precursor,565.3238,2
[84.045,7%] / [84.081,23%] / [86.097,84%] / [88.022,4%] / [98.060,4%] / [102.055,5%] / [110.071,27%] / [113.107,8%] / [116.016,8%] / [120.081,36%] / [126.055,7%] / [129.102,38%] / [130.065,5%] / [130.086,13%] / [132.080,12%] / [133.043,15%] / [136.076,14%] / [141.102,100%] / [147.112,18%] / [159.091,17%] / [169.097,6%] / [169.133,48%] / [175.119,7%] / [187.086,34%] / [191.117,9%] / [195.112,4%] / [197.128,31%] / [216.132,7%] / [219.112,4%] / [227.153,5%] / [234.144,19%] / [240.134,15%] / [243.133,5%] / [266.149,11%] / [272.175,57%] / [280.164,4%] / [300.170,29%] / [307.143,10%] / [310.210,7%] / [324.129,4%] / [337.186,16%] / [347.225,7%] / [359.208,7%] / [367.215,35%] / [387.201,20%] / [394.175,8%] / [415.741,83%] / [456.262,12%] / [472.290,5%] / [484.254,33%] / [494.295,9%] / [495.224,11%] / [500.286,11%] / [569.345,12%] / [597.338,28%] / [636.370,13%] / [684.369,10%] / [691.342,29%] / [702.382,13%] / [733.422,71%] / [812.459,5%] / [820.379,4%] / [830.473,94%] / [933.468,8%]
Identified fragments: [(84.08, "K-NH3 immonium"), (86.10, "L/I immonium"), (120.08, "F immonium"), (129.10, "y1-H2O"), (130.09, "y1-NH3"), (141.10, "PA-CO internal"), (147.11, "y1"), (159.09, "W immonium"), (169.10, "PA internal"), (191.12, "AF-CO internal"), (195.11, "PP internal"), (216.13, "y2-H2O"), (219.11, "AF internal"), (234.14, "y2"), (240.13, "PAA internal"), (266.15, "PPA internal"), (272.18, "a2"), (300.17, "b2"), (337.19, "PPAA internal"), (347.23, "y3"), (367.22, "y7^2+"), (387.20, "PAAF internal"), (415.74, "y8^2+"), (484.25, "PPAAF internal"), (494.30, "y4"), (500.29, "PAAFI internal"), (597.34, "PPAAFI internal"), (636.37, "y6"), (733.42, "y7"), (812.46, "y8-H2O"), (830.47, "y8")]
Possible peptides: {"LWPPAAFISK": "99%"}
Mods: none | Chemical formula: C57H84N12O12 | Bonds covered: 7 of 9 | Organism: Aedes aegypti | Observed mass: 1128.633 Da | Order not fixed by the main ion series: L1-W2

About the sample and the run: Species listed for the study: Aedes aegypti and Dengue virus. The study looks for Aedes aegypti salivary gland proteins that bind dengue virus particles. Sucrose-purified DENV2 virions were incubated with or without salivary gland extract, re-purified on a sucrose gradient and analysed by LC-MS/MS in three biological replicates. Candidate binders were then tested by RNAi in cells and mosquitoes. Protein cleavage by trypsin.